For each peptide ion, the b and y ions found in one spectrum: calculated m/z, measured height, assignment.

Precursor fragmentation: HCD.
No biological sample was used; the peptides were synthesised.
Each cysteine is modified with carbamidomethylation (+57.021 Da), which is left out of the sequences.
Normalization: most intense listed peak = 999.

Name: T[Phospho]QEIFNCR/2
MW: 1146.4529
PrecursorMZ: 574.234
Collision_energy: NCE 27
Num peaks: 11
175.119 30 y1
310.080 30 b2
335.150 70 y2
355.176 20 y5^2
439.122 40 b3
449.193 220 y3
483.727 80 y7^2
596.261 759 y4
709.345 999 y5
838.388 689 y6
966.446 210 y7

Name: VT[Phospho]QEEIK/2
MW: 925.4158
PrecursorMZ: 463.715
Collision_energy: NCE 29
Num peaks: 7
147.113 999 y1
260.197 919 y2
281.090 130 b2
389.239 260 y3
518.282 689 y4
646.341 709 y5
827.355 180 y6

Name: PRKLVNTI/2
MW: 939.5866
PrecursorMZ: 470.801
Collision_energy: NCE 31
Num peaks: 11
132.102 350 y1
233.150 719 y2
254.161 250 b2
297.708 120 b5^2
354.729 320 b6^2
382.256 320 b3
405.253 649 b7^2
495.340 430 b4
594.409 869 b5
708.452 999 b6
809.499 140 b7

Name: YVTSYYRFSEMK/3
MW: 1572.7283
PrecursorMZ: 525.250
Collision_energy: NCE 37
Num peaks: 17
147.113 999 y1
263.139 270 b2
278.153 779 y2
407.196 40 y3
451.219 20 b4
480.734 40 y7^2
494.228 80 y4
562.266 140 y8^2
605.782 250 y9^2
641.296 90 y5
656.306 490 y10^2
705.840 80 y11^2
797.397 80 y6
960.461 270 y7
1123.524 250 y8
1210.556 220 y9
1311.604 60 y10

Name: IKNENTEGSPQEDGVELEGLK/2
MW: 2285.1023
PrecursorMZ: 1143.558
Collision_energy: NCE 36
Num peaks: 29
147.113 589 y1
242.186 380 b2
260.197 210 y2
317.218 959 y3
356.229 360 b3
446.261 619 y4
485.272 120 b4
559.345 699 y5
599.315 170 b5
657.333 90 y12^2
688.388 669 y6
700.362 60 b6
750.334 50 b14^2
787.456 110 y7
829.405 80 b7
844.477 999 y8
959.504 340 y9
973.458 200 b9
1070.511 60 b10
1088.547 220 y10
1198.570 110 b11
1216.606 60 y11
1313.658 739 y12
1327.612 60 b12
1400.690 160 y13
1457.712 250 y14
1586.754 90 y15
1687.802 70 y16
1930.888 50 y18

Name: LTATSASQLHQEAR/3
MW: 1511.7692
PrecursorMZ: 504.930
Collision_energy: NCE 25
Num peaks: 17
175.119 20 y1
215.139 210 b2
246.156 50 y2
375.199 20 y3
387.224 20 b4
484.749 50 y8^2
503.257 50 y4
520.268 80 y9^2
563.784 290 y10^2
614.307 380 y11^2
640.316 90 y5
649.826 999 y12^2
700.350 350 y13^2
753.400 40 y6
881.459 30 y7
968.491 40 y8
1126.560 20 y10

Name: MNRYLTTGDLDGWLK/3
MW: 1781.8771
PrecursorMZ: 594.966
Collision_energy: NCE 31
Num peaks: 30
147.113 749 y1
246.091 40 b2
252.152 30 y4^2
260.197 340 y2
283.131 70 b4^2
339.673 70 b5^2
366.208 80 y6^2
390.197 120 b6^2
402.192 220 b3
440.721 50 b7^2
446.276 160 y3
469.232 20 b8^2
502.756 80 y9^2
503.298 719 y4
526.745 90 b9^2
565.255 340 b4
583.287 490 b10^2
618.325 999 y5
678.339 789 b5
731.409 589 y6
769.404 40 y13^2
779.387 470 b6
826.426 170 y14^2
846.436 420 y7
880.435 90 b7
903.457 949 y8
937.456 40 b8
1004.505 470 y9
1052.483 260 b9
1105.552 190 y10

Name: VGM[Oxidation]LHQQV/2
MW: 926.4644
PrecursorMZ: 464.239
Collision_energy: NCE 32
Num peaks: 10
118.086 500 y1
157.097 250 b2
304.133 145 b3
374.203 158 y3
511.262 342 y4
624.346 171 y5
682.334 145 b6
771.382 158 y6
810.393 263 b7
828.403 999 y7

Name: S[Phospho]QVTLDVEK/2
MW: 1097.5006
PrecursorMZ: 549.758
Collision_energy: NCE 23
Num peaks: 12
147.113 60 y1
276.155 80 y2
296.064 140 b2
375.224 70 y3
395.133 200 b3
402.229 40 y7^2
466.258 20 y8^2
490.251 130 y4
496.180 50 b4
603.335 190 y5
704.383 999 y6
803.451 509 y7